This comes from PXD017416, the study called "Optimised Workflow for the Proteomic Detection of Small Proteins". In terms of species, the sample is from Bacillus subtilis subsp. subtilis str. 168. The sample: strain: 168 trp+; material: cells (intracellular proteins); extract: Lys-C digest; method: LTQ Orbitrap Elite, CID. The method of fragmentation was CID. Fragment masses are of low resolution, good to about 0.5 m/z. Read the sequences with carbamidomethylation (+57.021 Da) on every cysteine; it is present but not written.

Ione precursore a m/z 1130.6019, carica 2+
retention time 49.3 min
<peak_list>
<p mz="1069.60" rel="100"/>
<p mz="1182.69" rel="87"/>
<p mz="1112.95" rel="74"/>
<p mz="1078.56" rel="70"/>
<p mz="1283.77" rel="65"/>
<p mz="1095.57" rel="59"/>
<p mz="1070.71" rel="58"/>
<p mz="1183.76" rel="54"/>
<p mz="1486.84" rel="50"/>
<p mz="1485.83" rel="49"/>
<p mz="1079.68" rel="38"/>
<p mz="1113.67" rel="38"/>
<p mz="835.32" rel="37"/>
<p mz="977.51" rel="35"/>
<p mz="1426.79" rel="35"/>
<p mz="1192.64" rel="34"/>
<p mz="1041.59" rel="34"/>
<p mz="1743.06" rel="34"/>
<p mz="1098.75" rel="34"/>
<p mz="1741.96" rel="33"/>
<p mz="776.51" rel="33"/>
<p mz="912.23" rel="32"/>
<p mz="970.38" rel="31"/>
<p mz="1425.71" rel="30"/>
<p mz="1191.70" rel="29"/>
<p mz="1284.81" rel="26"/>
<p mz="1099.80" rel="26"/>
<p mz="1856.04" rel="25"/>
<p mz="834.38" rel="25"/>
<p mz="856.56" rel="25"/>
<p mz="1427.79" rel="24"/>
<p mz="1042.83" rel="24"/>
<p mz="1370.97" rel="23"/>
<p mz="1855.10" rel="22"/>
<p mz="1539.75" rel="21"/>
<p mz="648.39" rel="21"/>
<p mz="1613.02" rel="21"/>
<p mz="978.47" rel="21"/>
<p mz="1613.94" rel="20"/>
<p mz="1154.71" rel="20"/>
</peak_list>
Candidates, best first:
  [+26.0157]-AVIERFNNVLTSNGAEITGTK	0.60
  anything else	0.40
Neutral mass: 2259.189 Da
Peaks accounted for: 648.39 = y6 | 776.51 = y8 | 977.51 = y10 | 1078.56 = y11 | 1191.70 = y12 | 856.56 = b7 | 970.38 = b8 | 1069.60 = b9 | 1182.69 = b10 | 1283.77 = b11 | 1613.02 = b15 | 1741.96 = b16 | 1855.10 = b17 | 1041.59 = a9 | 1154.71 = a10 | 978.47 = y10 13C | 1070.71 = b9 13C | 1079.68 = y11 13C | 1183.76 = b10 13C | 1284.81 = b11 13C | 1613.94 = b15 13C | 1743.06 = b16 13C | 1856.04 = b17 13C